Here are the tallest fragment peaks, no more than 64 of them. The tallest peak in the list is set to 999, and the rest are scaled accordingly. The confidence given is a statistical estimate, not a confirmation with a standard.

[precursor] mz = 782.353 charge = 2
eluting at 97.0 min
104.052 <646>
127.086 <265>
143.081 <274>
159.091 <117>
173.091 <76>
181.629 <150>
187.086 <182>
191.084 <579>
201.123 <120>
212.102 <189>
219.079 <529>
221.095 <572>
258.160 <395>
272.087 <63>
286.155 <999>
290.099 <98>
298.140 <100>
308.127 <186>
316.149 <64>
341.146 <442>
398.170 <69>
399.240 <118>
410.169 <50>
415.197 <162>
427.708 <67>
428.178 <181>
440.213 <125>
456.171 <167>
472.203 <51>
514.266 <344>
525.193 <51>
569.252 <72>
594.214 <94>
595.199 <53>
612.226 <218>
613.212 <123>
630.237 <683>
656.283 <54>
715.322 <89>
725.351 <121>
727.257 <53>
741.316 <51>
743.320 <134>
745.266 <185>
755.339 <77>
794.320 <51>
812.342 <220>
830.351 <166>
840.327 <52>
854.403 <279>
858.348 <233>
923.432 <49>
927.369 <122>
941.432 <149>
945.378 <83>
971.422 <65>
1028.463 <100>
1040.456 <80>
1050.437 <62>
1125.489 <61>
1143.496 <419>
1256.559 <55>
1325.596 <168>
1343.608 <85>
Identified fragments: 221.095 is y2 | 308.127 is y3 | 1050.437 is y10 | 286.155 is b2 | 399.240 is b3 | 514.266 is b4 | 725.351 is b6 | 854.403 is b7 | 941.432 is b8 | 1028.463 is b9 | 1143.496 is b10 | 1256.559 is b11 | 1343.608 is b12 | 923.432 is b8-H2O | 1125.489 is b10-H2O | 1325.596 is b12-H2O | 258.160 is a2 | 191.084 is SM-CO internal | 201.123 is IS internal | 212.102 is PN internal | 219.079 is SM internal | 272.087 is SSD-H2O internal | 290.099 is SSD internal | 298.140 is SDI-H2O internal | 316.149 is SDI internal | 341.146 is PNE internal | 415.197 is WLD internal | 428.178 is PNES internal | 440.213 is LDPN internal | 456.171 is DPNE internal | 630.237 is PNESSD internal | 104.052 is imm(M) | 159.091 is imm(W)
First choice: VWLDPNESSDISMA
ID confidence: high
Also possible: nothing close
PTMs: none; Matched intensity: 71%; Bond coverage: 10 of 13; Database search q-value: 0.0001; Peptide ends: one end was not made by the enzyme; Order taken from the database: V1-W2, P5-N6, M13-A14

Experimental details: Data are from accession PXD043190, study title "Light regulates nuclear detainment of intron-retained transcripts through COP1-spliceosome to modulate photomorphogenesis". The sample is from Arabidopsis thaliana. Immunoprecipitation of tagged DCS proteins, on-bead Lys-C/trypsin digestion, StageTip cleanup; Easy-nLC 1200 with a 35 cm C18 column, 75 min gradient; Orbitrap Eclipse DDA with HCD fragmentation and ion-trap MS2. Conditions of this sample: genotype: DCS1 overexpression (YFP tag); treatment: immunoprecipitation bait DCS1 (YFP tag). Proteolysis: trypsin. Fragmentation mode: HCD.